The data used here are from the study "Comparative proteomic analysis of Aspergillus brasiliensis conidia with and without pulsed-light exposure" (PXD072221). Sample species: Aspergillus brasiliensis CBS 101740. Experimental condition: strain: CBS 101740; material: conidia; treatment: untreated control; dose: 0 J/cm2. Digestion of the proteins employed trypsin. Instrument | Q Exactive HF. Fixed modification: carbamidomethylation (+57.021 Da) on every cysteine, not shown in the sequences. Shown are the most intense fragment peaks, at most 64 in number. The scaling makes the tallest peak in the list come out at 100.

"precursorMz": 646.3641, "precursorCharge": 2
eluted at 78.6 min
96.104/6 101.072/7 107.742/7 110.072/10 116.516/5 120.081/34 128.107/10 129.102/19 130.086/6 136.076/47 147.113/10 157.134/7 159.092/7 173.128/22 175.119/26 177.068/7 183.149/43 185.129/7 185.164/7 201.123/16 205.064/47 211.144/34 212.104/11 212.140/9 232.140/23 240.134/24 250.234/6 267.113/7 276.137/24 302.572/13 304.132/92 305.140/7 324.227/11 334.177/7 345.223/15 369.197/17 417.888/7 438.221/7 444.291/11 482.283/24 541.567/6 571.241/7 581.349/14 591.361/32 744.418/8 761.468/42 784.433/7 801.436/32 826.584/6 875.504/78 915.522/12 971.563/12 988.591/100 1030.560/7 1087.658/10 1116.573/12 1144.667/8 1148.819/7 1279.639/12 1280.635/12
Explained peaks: 175.119 y1, 232.140 y2, 345.223 y3, 444.291 y4, 591.361 y5, 761.468 y7, 875.504 y8, 988.591 y9, 1087.658 y10, 1144.667 y11, 205.064 b2, 304.132 b3, 971.563 y9-17, 240.134 b3-64, 784.433 b8-64, 177.068 a2, 276.137 a3, 120.081 imm. F
Putative peptide: M[Oxidation]GVLNGLFVLGR [0.99]
Modified residues: oxidation on M1
Formula: C58H98N16O15S
Monoisotopic mass: 1290.7118 Da
Protein match: ATP citrate synthase (ASPBRDRAFT_113236, A0A1L9V0Q9)
Position in protein: 599-610